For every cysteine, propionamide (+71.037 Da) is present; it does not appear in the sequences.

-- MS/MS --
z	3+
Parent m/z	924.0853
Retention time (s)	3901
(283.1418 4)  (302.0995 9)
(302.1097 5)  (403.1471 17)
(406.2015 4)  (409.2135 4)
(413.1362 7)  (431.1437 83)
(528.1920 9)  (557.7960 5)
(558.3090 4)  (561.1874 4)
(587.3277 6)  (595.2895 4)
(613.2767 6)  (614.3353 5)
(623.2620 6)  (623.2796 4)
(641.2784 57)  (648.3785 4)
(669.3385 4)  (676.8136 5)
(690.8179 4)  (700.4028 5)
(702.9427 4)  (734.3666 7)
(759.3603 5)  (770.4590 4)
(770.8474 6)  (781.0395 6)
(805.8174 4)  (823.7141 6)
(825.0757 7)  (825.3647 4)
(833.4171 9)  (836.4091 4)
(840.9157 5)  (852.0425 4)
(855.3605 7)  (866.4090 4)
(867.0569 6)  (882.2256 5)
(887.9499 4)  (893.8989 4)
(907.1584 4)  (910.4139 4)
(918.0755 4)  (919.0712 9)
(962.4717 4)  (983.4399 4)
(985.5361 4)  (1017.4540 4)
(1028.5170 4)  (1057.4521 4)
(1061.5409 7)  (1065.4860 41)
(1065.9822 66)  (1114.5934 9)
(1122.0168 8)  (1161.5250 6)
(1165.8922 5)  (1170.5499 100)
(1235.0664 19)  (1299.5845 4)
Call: N(deam)GEEPLPSEEEHCSVVEVTEEEVK [0.85]
Modified residues: deamidation on N1 | Calculated mass: 2769.2175 Da | Precursor mass error: +6.0 ppm | Explained intensity: 72% | Backbone bonds with an ion: 11 of 23 | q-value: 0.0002 | Precursor neutral mass: 2769.234 Da | Order not shown by the fragments: N1-G2, P7-S8, E9-S14, T19-K24
Annotated peaks: 302.0995 is b3; 403.1471 is a4; 413.1362 is b4-H2O; 431.1437 is b4; 528.1920 is b5; 623.2620 is b6-H2O; 641.2784 is b6; 734.3666 is y6; 805.8174 is b14²⁺; 823.7141 is y21³⁺; 825.3647 is b8; 833.4171 is y7; 855.3605 is b15²⁺; 918.0755 is precursor-H2O³⁺; 962.4717 is y8; 1061.5409 is y9; 1065.4860 is y18²⁺; 1065.9822 is y18²⁺+i; 1122.0168 is y19²⁺; 1161.5250 is y20-H2O²⁺; 1170.5499 is y20²⁺; 1235.0664 is y21²⁺; 1299.5845 is y22²⁺

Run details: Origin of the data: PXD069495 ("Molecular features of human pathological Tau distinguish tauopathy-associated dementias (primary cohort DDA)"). Sample organism: Homo sapiens. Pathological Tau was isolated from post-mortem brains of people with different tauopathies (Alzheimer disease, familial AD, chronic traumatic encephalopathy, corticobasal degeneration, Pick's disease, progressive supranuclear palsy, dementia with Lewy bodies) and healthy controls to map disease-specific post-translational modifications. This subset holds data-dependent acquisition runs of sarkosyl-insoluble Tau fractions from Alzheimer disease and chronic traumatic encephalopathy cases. Sample details: material: cerebral cortex; clinical group: Alzheimer disease; extract: sarkosyl-insoluble fraction. Cleaved with trypsin. Data were collected on timsTOF Pro.